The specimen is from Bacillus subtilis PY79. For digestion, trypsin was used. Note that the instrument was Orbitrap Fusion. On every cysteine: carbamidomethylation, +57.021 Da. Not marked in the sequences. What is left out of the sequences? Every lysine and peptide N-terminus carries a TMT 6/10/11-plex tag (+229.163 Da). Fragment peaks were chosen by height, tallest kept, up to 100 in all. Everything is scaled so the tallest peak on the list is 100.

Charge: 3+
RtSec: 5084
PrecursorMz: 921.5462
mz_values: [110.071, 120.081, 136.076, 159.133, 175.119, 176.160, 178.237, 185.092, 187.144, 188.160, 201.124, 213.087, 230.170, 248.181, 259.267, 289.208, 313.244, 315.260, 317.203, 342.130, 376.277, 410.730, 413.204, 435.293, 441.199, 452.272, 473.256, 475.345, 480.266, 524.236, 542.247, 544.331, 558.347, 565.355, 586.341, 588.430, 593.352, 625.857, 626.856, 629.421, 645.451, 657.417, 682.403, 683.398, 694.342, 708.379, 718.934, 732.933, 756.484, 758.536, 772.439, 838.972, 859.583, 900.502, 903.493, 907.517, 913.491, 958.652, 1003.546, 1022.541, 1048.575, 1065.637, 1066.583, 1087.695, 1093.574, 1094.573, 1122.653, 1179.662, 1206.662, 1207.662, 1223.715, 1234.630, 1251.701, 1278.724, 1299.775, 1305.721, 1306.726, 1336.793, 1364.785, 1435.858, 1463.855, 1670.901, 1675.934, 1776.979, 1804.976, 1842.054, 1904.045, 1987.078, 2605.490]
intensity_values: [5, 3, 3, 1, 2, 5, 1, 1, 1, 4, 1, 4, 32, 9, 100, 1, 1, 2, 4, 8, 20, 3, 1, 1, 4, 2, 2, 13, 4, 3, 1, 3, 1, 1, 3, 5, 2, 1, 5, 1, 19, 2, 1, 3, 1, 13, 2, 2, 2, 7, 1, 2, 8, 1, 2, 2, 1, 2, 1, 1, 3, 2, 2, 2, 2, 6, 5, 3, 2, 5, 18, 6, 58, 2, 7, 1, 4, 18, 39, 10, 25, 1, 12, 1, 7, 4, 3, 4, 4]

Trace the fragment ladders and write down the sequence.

For precursor m/z 921.5462 and charge 3+: neutral mass 2761.617 Da.

The y ions, taken from the C-terminus, build up from water plus a proton (19.018):
y1 376.277: +357.259 = K(+229.16)
y2 475.345: +99.068 = V
y3 588.430: +113.085 = L/I
y4 645.451: +57.021 = G
y5 758.536: +113.085 = L/I
y6 859.583: +101.047 = T
y7 958.652: +99.069 = V
y8 1087.695: +129.043 = E
y10 1299.775: +212.080 = a gap, perhaps D + P
Remainder from the last y ion to MH+: 1462.85 = a stretch that the mass alone does not identify

b ions: N-terminus first, starting mass one proton (1.007):
b1 317.203: +316.196 = S with the terminal +229.16
b2 480.266: +163.063 = Y
b3 593.352: +113.086 = L/I
b4 708.379: +115.027 = D
b5 1065.637: +357.258 = K(+229.16)
b6 1122.653: +57.016 = G
b7 1251.701: +129.048 = E
b8 1364.785: +113.084 = L/I
b9 1463.855: +99.070 = V
b11 1675.934: +212.079 = a gap, perhaps D + P
b12 1804.976: +129.042 = E
b13 1904.045: +99.069 = V

Combined: SYLDKGELV[212.079]EVTLGLVK. These steps give only the mass of each gap. Mass does not tell L from I, so L stands for either.

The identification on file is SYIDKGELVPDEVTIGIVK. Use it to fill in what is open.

212.079 Da is PD, whose residues add up to 212.080.
Peptide mass: 2761.609 Da (calculated).

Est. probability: 99%
Annotation: 1251.70 b(7); 1364.79 b(8); 230.17 cleaved tag; 1463.86 b(9); 376.28 y(1); 645.45 y(4); 1336.79 a(8); 1223.72 y(18)²⁺; 475.35 y(2); 708.38 b(4); 1675.93 b(11); 1435.86 a(9); 859.58 y(6); 342.13 int PDE; 1299.78 y(10); 1804.98 b(12); 758.54 y(5); 1122.65 b(6); 588.43 y(3); 480.27 b(2); 1987.08 b(14)-H2O; 213.09 int PD; 317.20 b(1); 441.20 int VPDE; 136.08 immonium Y; 1904.05 b(13); 544.33 int KGE; 1065.64 b(5); 593.35 b(3); 958.65 y(7); 1087.70 y(8); 452.27 a(2); 657.42 int KGEL; 772.44 b(10)-NH3²⁺; 185.09 int PD-CO; 289.21 a(1); 1776.98 a(12); 542.25 int PDEVT; 565.36 a(3); 201.12 int VT